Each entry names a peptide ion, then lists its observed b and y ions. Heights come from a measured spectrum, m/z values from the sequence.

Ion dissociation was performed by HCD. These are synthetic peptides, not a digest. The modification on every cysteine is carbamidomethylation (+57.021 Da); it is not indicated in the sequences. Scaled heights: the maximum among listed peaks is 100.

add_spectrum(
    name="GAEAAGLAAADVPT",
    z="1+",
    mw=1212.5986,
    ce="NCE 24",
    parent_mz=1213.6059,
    mzs=[217.118, 400.183, 457.204, 570.288, 641.325, 644.325, 712.362, 783.400, 898.427, 997.495, 1094.548],
    intensities=[7.0, 2.0, 1.0, 13.0, 21.0, 2.0, 23.0, 17.0, 34.0, 100.0, 2.0],
    ann=["y2", "b5", "b6", "b7", "b8", "y7", "b9", "b10", "b11", "b12", "b13"]
)

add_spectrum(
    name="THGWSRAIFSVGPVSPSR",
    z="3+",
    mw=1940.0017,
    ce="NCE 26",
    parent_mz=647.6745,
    mzs=[175.119, 239.114, 296.135, 321.682, 350.193, 359.204, 398.696, 446.236, 455.238, 516.777, 528.772, 545.304, 572.288, 621.823, 642.357, 650.333, 699.378, 730.404, 791.910, 798.447, 823.444, 840.436, 851.955, 885.479, 909.469, 1032.547, 1143.569, 1242.638, 1299.659],
    intensities=[5.0, 40.0, 6.0, 9.0, 7.0, 3.0, 3.0, 11.0, 12.0, 5.0, 11.0, 3.0, 20.0, 14.0, 35.0, 28.0, 52.0, 4.0, 3.0, 6.0, 11.0, 3.0, 100.0, 10.0, 5.0, 7.0, 4.0, 5.0, 4.0],
    ann=["y1", "b2", "b3", "y6²⁺", "y7²⁺", "y3", "b7²⁺", "y4", "b8²⁺", "y10²⁺", "b9²⁺", "y5", "b10²⁺", "b11²⁺", "y6", "b12²⁺", "y7", "y14²⁺", "b15²⁺", "y8", "y15²⁺", "b16²⁺", "y16²⁺", "y9", "b8", "y10", "b10", "b11", "b12"]
)

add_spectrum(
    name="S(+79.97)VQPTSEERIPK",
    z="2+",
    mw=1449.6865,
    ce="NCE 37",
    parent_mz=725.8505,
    mzs=[147.113, 244.166, 267.074, 395.133, 480.261, 513.351, 528.788, 642.393, 771.436, 858.468, 959.516, 1056.568, 1184.627],
    intensities=[2.0, 15.0, 3.0, 3.0, 2.0, 6.0, 18.0, 9.0, 5.0, 14.0, 15.0, 100.0, 2.0],
    ann=["y1", "y2", "b2", "b3", "y8²⁺", "y4", "y9²⁺", "y5", "y6", "y7", "y8", "y9", "y10"]
)

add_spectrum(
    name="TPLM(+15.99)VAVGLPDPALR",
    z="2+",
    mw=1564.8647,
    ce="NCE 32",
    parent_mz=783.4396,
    mzs=[175.119, 199.108, 288.203, 312.192, 456.293, 459.227, 558.296, 629.333, 668.373, 684.389, 728.401, 732.916, 781.457, 785.423, 838.478, 898.507, 937.547, 1008.584, 1107.652, 1110.586, 1254.688, 1367.771],
    intensities=[5.0, 7.0, 1.0, 11.0, 100.0, 25.0, 12.0, 11.0, 24.0, 2.0, 6.0, 2.0, 6.0, 3.0, 50.0, 4.0, 27.0, 45.0, 24.0, 2.0, 8.0, 3.0],
    ann=["y1", "b2", "y2", "b3", "y4", "b4", "b5", "b6", "y6", "y13²⁺", "b7", "y14²⁺", "y7", "b8", "y8", "b9", "y9", "y10", "y11", "b11", "y12", "y13"]
)

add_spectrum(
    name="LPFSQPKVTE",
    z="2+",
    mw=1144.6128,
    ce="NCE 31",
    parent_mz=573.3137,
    mzs=[148.060, 211.144, 249.108, 358.213, 445.245, 516.772, 573.324, 701.383, 788.415, 798.451, 897.519, 935.483, 1032.536],
    intensities=[8.0, 12.0, 20.0, 4.0, 3.0, 45.0, 100.0, 4.0, 27.0, 5.0, 5.0, 19.0, 9.0],
    ann=["y1", "b2", "y2", "b3", "b4", "y9²⁺", "y5", "y6", "y7", "b7", "b8", "y8", "y9"]
)

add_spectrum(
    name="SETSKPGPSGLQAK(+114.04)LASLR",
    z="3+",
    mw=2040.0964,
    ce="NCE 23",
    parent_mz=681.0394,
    mzs=[175.119, 217.082, 288.203, 318.130, 375.235, 401.251, 405.162, 436.769, 446.272, 464.722, 500.799, 521.264, 533.257, 557.341, 559.356, 585.293, 620.812, 630.309, 677.894, 687.331, 706.404, 741.881, 754.931, 784.384, 798.423, 801.494, 818.978, 833.942, 862.494, 871.416, 872.531, 877.458, 913.018, 928.437, 934.000, 977.539, 1000.590, 1041.521, 1169.580, 1240.617],
    intensities=[8.0, 25.0, 6.0, 7.0, 20.0, 7.0, 7.0, 13.0, 23.0, 2.0, 11.0, 4.0, 14.0, 3.0, 30.0, 6.0, 6.0, 1.0, 4.0, 2.0, 2.0, 33.0, 100.0, 4.0, 26.0, 18.0, 6.0, 22.0, 17.0, 4.0, 30.0, 5.0, 53.0, 8.0, 9.0, 2.0, 14.0, 13.0, 8.0, 5.0],
    ann=["y1", "b2", "y2", "b3", "y3", "y6²⁺", "b4", "y7²⁺", "y4", "b10²⁺", "y8²⁺", "b11²⁺", "b5", "y9²⁺", "y5", "b12²⁺", "b13²⁺", "b6", "y12²⁺", "b7", "y13²⁺", "b14²⁺", "y14²⁺", "b8", "b15²⁺", "y6", "y15²⁺", "b16²⁺", "y16²⁺", "b9", "y7", "b17²⁺", "y17²⁺", "b10", "b18²⁺", "y18²⁺", "y8", "b11", "b12", "b13"]
)

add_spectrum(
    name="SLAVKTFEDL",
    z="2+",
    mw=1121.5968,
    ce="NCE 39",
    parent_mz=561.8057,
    mzs=[132.102, 201.123, 247.129, 272.160, 371.229, 376.171, 523.240, 600.372, 624.288, 752.383, 851.451, 876.483, 922.488],
    intensities=[35.0, 100.0, 22.0, 46.0, 5.0, 4.0, 2.0, 5.0, 3.0, 16.0, 4.0, 1.0, 7.0],
    ann=["y1", "b2", "y2", "b3", "b4", "y3", "y4", "b6", "y5", "y6", "y7", "b8", "y8"]
)

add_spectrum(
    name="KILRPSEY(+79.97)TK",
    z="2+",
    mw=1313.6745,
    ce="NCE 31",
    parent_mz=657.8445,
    mzs=[147.113, 242.186, 248.160, 355.270, 412.753, 480.713, 491.190, 511.371, 534.268, 537.255, 584.792, 593.797, 620.233, 695.456, 804.318, 824.499, 960.419, 1067.529, 1073.503, 1168.576, 1186.587],
    intensities=[52.2, 4.4, 40.0, 8.9, 6.7, 2.2, 42.2, 100.0, 42.2, 32.2, 55.6, 65.5, 8.9, 7.8, 95.6, 55.6, 18.9, 42.2, 47.8, 46.7, 45.6],
    ann=["y1", "b2", "y2", "b3", "b7²⁺", "y7²⁺", "y3", "b4", "b8²⁺", "y8²⁺", "b9²⁺", "y9²⁺", "y4", "b6", "y6", "b7", "y7", "b8", "y8", "b9", "y9"]
)

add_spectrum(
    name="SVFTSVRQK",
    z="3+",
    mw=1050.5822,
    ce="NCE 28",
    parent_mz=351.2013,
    mzs=[147.113, 187.108, 275.171, 309.190, 359.714, 431.272, 433.248, 530.341, 617.373, 718.421, 865.489],
    intensities=[23.0, 31.0, 1.0, 12.0, 31.0, 8.0, 42.0, 13.0, 100.0, 58.0, 2.0],
    ann=["y1", "b2", "y2", "y5²⁺", "y6²⁺", "y3", "y7²⁺", "y4", "y5", "y6", "y7"]
)

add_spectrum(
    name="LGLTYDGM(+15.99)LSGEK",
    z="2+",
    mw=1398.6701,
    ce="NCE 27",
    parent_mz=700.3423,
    mzs=[147.113, 171.113, 276.155, 284.197, 333.177, 385.245, 420.209, 508.224, 533.293, 548.308, 558.747, 615.290, 643.800, 663.335, 680.328, 737.350, 852.377, 867.392, 980.476, 1015.440, 1116.488, 1229.572, 1253.572, 1286.593],
    intensities=[4.0, 15.0, 2.0, 22.0, 11.0, 25.0, 15.0, 9.0, 8.0, 5.0, 19.0, 17.0, 6.0, 7.0, 3.0, 37.0, 68.0, 1.0, 1.0, 100.0, 91.0, 6.0, 1.0, 20.0],
    ann=["y1", "b2", "y2", "b3", "y3", "b4", "y4", "y9²⁺", "y5", "b5", "y10²⁺", "y11²⁺", "y12²⁺", "b6", "y6", "y7", "y8", "b8", "b9", "y9", "y10", "y11", "b12", "y12"]
)

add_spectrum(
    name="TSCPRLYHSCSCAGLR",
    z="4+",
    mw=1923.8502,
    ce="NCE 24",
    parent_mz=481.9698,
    mzs=[175.119, 189.087, 345.224, 416.262, 455.697, 526.254, 576.292, 579.597, 608.608, 663.324, 675.290, 755.305, 788.877, 823.355, 910.387],
    intensities=[2.0, 7.0, 16.0, 12.0, 3.0, 15.0, 4.0, 43.0, 100.0, 7.0, 3.0, 1.0, 1.0, 1.0, 3.0],
    ann=["y1", "b2", "y3", "y4", "y8²⁺", "y13³⁺", "y5", "y14³⁺", "y15³⁺", "y6", "b11²⁺", "b12²⁺", "y13²⁺", "y7", "y8"]
)